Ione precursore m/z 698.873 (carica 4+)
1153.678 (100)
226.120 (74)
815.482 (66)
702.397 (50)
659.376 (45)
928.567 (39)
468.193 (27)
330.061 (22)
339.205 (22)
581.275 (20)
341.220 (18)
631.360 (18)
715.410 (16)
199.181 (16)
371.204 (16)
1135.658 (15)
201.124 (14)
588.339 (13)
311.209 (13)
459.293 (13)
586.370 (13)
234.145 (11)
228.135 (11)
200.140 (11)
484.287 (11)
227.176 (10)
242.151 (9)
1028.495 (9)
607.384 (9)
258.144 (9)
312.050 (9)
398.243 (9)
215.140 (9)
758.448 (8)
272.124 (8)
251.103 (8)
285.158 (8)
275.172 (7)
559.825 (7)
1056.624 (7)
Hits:
#1 LLNLGLITESQAH(cam)TLEDEVAEALQK (0.20)
#2 LLNLGLITESQAHTLED(cam)EVAEALQK (0.05)
Observed mass: 2791.463 Da
Peak assignments, assuming the first:
ion	m/z
a(2)	199.181
b(2)	227.176
y(2)-NH3	258.144
internal AEA	272.124
y(2)	275.172
internal NLG	285.158
b(3)	341.220
internal LNLG	398.243
y(4)	459.293
y(5)	588.339
b(6)-NH3	607.384
y(6)	659.376
y(7)	758.448
y(18)^2	1028.495

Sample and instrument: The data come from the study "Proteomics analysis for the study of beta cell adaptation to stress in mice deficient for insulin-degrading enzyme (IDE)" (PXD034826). Sample species: Mus musculus. Recorded for this sample: strain: NOD; material: pancreatic islets. Proteolysis: trypsin. The mass spectrometer used for acquisition was timsTOF. Fragments with a clear isotope pattern were recalculated as singly charged ions.